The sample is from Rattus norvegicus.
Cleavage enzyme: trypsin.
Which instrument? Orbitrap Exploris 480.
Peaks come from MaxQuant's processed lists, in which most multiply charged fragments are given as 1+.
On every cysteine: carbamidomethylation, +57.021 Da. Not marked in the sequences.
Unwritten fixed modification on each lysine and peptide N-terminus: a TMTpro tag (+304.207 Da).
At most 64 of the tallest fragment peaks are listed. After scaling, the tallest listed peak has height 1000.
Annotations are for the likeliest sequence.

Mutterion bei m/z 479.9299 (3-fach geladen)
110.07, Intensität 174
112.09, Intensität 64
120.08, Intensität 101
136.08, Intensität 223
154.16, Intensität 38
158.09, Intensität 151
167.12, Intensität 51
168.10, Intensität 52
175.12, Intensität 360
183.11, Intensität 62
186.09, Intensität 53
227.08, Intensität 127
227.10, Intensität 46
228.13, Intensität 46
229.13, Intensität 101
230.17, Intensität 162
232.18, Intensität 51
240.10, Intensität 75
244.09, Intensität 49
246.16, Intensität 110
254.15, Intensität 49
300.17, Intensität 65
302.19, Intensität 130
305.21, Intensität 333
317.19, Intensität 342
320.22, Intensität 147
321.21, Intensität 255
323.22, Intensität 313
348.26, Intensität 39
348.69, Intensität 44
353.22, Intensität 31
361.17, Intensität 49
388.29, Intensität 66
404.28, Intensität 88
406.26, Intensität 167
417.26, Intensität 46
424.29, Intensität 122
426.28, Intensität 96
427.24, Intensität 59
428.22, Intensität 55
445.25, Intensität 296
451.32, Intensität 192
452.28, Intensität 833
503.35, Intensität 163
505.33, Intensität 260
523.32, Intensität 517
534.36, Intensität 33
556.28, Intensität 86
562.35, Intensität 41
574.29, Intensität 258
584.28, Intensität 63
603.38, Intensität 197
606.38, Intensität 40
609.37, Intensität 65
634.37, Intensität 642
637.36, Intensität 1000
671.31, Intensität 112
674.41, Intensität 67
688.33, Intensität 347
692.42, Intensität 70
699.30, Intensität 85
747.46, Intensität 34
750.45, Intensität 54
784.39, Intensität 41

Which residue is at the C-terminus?
That is arginine (R).

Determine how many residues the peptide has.
The peptide is 10 residues long.

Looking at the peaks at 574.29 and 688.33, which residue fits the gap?
With a residue mass of 114.04, asparagine (N) matches the gap of 114.04.

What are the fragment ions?
175.12: y1 +R
246.16: y2 +A
317.19: y3 +A
445.25: y4 +Q
574.29: y5 +E
688.33: y6 +N
452.28: b1 +F
523.32: b2 +A
637.36: b3 +N
750.45: b4 +L
158.09: y1-NH3
229.13: y2-NH3
300.17: y3-NH3
427.24: y4-H2O
428.22: y4-NH3
556.28: y5-H2O
671.31: y6-NH3
784.39: y7-NH3
424.29: a1
609.37: a3
186.09: AN internal
228.13: NL internal
244.09: NE internal
120.08: immonium F
305.21: whole tag

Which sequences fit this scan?
FANLNEQAAR
Posterior probability: 0.99

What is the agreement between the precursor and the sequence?
Theoretical m/z = 479.9305, thus error = -1.2 ppm.

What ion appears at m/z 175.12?
m/z 175.12 = y1; the last residue (R), charge 1+.